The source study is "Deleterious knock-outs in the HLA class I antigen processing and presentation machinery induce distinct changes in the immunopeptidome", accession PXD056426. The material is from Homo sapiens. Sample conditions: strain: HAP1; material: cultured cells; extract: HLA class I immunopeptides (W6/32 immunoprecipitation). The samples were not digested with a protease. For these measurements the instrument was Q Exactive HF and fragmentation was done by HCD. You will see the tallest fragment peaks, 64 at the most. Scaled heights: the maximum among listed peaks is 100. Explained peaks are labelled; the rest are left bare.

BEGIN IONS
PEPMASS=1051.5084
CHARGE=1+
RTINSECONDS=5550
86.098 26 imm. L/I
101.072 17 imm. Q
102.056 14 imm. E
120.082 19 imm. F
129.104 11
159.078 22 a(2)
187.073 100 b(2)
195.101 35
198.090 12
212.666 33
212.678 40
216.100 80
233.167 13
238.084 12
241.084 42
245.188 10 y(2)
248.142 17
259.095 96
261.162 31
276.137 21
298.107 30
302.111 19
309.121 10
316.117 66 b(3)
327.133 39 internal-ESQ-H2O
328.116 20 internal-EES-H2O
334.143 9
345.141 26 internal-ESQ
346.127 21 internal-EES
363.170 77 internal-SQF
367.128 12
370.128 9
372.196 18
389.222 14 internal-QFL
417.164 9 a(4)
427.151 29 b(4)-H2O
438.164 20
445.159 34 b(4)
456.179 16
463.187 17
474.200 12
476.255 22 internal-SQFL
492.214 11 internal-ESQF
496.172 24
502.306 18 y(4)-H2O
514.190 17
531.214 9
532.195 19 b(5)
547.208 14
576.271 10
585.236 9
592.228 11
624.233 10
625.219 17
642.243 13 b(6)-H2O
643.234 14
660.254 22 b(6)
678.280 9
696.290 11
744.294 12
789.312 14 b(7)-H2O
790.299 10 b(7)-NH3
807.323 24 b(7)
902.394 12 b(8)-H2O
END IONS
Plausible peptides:
1) GEEESQFLL, probability 99%
Mods: none | Monoisotopic mass: 1050.4870 Da | Intensity explained: 48% | Bonds covered: 6 of 8 | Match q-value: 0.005 | Source protein: Ubiquitin carboxyl-terminal hydrolase 34 (USP34, Q70CQ2) | Organism: Homo sapiens | Observed mass: 1050.501 Da | Order taken from the database: G1-E2